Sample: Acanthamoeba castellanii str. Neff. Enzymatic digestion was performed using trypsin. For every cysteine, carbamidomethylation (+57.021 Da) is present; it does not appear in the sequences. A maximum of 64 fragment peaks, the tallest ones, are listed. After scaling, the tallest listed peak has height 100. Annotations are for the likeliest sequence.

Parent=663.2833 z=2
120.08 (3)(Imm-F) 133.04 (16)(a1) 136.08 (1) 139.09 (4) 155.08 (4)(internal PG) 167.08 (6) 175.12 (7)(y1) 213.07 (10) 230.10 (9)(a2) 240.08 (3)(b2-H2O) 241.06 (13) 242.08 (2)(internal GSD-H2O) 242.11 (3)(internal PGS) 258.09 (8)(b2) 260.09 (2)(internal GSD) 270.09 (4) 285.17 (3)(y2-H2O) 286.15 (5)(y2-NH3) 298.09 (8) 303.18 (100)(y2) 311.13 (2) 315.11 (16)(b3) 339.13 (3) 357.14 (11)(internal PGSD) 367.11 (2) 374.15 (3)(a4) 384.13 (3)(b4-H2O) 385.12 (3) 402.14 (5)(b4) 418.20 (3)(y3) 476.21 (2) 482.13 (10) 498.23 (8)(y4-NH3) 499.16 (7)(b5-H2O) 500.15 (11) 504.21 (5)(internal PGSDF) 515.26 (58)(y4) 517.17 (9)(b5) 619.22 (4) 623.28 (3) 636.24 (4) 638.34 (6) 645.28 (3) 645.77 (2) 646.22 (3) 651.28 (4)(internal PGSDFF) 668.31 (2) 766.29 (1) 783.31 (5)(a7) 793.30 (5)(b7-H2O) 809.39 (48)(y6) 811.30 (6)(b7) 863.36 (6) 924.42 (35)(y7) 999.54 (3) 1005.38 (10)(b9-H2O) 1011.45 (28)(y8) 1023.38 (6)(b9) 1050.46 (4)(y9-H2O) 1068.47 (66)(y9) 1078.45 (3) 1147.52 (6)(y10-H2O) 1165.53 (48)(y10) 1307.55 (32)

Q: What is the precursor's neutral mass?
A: 1324.552 Da [(m/z − 1.00728) × 2].

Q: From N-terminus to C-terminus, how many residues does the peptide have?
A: 11 amino acid residues.

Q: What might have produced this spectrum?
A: CPGSDFFPDQR (prob. 99%)